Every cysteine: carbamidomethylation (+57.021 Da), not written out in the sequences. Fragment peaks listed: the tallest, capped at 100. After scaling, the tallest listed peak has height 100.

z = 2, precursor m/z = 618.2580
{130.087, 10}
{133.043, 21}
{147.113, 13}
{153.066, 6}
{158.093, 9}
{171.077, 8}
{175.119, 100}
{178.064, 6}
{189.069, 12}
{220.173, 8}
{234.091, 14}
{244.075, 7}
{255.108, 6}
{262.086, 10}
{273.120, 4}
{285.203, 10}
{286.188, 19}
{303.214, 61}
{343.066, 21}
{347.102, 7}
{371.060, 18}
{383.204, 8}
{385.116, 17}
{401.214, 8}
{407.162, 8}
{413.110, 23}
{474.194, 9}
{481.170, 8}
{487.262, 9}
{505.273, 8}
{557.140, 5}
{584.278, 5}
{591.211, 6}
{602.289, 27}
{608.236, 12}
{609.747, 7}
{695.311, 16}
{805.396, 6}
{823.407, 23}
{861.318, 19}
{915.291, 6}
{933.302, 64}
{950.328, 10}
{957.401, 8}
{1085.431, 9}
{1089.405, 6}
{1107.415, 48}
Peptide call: CTEGFNSDRK and a sodium ion in place of a proton (+21.982 Da), position not fixed by the fragments (very likely)
Source protein: Vitronectin (VTN, F6V881)
Protein positions: 28-37
Ion assignments: y1-NH3+ = 130.09, a1+ = 133.04, y1+ = 147.11, a2+ = 234.09, b2-H2O+ = 244.08, b2+ = 262.09, y2-H2O+ = 285.20, y2-NH3+ = 286.19, y2+ = 303.21, a3+ = 385.12, y3-NH3+ = 401.21, b3+ = 413.11, y4-H2O+ = 487.26, y4+ = 505.27, y5-NH3+ = 602.29, p-NH3++ = 609.75, y7-H2O+ = 805.40, y7+ = 823.41, b8-H2O+ = 915.29, b8+ = 933.30, y8-NH3+ = 957.40, b9+ = 1089.41

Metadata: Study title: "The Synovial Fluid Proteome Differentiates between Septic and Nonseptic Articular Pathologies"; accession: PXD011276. This one is from Equus caballus. Sample details: material: synovial fluid; health: osteoarthritis; extract: ProteoMiner low-abundance protein enrichment, on-bead tryptic digest. The proteins had been digested by trypsin. Instrument of acquisition: Q Exactive.